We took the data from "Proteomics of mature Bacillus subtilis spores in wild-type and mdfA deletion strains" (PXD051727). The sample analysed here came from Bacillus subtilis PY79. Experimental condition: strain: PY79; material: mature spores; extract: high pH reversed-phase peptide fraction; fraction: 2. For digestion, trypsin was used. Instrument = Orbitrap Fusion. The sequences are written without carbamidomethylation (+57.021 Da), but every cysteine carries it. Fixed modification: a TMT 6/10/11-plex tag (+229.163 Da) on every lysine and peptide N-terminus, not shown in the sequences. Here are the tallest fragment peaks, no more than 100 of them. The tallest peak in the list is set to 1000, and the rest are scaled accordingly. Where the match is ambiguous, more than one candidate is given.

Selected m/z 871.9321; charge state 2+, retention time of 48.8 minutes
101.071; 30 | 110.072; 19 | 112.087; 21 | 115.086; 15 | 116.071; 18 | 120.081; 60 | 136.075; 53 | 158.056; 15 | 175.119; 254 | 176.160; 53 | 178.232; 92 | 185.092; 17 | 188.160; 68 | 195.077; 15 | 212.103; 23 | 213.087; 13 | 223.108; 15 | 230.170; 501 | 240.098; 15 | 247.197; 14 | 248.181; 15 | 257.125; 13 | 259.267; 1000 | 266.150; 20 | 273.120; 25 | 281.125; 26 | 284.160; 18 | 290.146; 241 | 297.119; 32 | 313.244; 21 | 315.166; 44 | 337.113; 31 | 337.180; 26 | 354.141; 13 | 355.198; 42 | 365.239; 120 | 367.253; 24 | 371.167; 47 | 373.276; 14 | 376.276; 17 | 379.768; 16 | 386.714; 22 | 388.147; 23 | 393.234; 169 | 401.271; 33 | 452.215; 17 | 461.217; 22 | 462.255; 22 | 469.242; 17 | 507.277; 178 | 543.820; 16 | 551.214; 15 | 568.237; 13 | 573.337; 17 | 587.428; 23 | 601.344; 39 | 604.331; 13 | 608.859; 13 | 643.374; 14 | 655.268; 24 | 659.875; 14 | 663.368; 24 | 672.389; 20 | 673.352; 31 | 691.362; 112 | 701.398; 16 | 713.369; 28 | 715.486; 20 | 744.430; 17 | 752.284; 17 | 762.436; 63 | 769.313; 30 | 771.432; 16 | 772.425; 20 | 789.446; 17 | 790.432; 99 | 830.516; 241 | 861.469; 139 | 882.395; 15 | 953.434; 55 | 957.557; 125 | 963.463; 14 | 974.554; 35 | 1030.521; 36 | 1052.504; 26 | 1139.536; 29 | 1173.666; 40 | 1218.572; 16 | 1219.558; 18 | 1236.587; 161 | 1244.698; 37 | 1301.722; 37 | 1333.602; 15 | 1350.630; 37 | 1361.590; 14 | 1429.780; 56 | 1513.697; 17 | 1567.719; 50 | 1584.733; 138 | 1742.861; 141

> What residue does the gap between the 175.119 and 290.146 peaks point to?
A residue mass of 115.027, that of aspartate (D), matches the observed gap of 115.027.

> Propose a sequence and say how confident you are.
YNPSVAINSYDDR [99%]

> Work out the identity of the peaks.
* 230.170 = cleaved tag
* 175.119 = y1
* 290.146 = y2
* 507.277 = b2
* 393.234 = b1
* 1236.587 = y11
* 1742.861 = prec
* 861.469 = b6
* 365.239 = a1
* 691.362 = b4
* 790.432 = b5
* 762.436 = a5
* 953.434 = y8
* 136.075 = immonium Y
* 315.166 = internal INS
* 355.198 = internal PSVA
* 1350.630 = y12
* 974.554 = b7
* 673.352 = b4-H2O
* 769.313 = y6
* 1139.536 = y10
* 1052.504 = y9
* 273.120 = y2-NH3
* 663.368 = a4
* 655.268 = y5
* 388.147 = y3-NH3
* 112.087 = immonium R-NH3
* 266.150 = internal PSV-H2O
* 772.425 = b5-H2O
* 284.160 = internal PSV
* 1219.558 = y11-NH3
* 752.284 = y6-NH3
* 1218.572 = y11-H2O
* 882.395 = y7
* 551.214 = y4-NH3
* 1333.602 = y12-NH3
* 568.237 = y4
* 604.331 = b3